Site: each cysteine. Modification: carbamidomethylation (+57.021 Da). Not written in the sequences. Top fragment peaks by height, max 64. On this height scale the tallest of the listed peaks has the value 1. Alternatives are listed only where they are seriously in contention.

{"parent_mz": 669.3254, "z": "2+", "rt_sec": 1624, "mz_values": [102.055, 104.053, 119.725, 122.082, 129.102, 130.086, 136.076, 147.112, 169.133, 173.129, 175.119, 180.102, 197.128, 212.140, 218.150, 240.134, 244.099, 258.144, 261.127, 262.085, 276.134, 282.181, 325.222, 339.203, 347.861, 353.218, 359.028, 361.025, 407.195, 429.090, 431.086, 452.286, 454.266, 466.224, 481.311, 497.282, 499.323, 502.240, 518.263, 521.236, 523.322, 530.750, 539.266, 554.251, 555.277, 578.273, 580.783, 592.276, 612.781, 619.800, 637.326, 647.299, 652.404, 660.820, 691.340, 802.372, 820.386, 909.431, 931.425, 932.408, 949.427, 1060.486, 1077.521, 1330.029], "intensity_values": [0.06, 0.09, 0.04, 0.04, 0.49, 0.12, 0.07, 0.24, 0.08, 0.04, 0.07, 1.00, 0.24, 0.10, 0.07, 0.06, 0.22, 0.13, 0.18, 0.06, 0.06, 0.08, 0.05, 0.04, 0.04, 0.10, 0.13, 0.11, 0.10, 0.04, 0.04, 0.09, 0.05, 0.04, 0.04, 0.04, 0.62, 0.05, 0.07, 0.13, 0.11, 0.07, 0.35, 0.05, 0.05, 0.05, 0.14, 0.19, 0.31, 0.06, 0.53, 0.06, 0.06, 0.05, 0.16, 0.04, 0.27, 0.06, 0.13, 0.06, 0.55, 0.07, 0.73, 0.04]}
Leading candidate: LM(ox)KEEVANMEK [99%]
Mods: oxidation on M2
Monoisotopic mass: 1336.6367 Da
Intensity explained: 61%
Bond coverage: 9 of 10
Observed mass: 1336.636 Da
Residues the ladder does not order: M9-E10
Labelled peaks: {"imm E": 102.055, "imm M": 104.053, "y1-H2O": 129.102, "y1-NH3": 130.086, "y1": 147.112, "b2-CH4SO": 197.128, "y2-H2O": 258.144, "b2": 261.127, "int. M(ox)K": 276.134, "b3-CH4SO": 325.222, "y3": 407.195, "b4-CH4SO": 454.266, "b8^2+": 466.224, "b4": 518.263, "y4": 521.236, "y9-NH3^2+": 530.750, "y9^2+": 539.266, "y10-CH4SO^2+": 580.783, "y5": 592.276, "y10^2+": 612.781, "prec-CH4SO^2+": 637.326, "b5": 647.299, "prec-NH3^2+": 660.820, "y6": 691.340, "y7-H2O": 802.372, "y7": 820.386, "y8-H2O": 931.425, "y8-NH3": 932.408, "y8": 949.427, "y9-NH3": 1060.486, "y9": 1077.521}

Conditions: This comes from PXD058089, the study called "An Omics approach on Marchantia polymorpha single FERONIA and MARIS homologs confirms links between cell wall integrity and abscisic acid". The sample was taken from Marchantia polymorpha. Sample conditions: run type: fraction series; material: thallus with rhizoids; pooled conditions: Tak-1, Tak-2, Mpfer-1, Mpmri-1; extract: strong cation exchange fractionation; fraction: SCX fraction 6. enzyme=trypsin. Fragmentation: HCD; instrument: Q Exactive Plus.